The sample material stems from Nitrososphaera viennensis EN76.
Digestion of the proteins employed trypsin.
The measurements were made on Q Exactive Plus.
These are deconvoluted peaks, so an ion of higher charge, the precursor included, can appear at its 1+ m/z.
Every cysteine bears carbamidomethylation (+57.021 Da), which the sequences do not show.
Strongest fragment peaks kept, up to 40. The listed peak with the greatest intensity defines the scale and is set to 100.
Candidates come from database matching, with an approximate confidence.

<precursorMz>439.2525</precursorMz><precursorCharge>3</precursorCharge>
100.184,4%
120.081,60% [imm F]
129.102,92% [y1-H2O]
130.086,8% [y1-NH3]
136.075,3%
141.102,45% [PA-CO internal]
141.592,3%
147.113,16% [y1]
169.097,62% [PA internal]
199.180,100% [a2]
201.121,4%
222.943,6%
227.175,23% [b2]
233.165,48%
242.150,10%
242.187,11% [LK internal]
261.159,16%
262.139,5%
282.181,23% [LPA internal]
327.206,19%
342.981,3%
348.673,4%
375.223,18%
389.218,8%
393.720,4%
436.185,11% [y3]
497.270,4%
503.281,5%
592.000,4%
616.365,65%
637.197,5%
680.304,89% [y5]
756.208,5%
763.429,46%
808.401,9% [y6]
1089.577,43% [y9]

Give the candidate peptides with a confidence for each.
LLPALKPFCEK - almost certain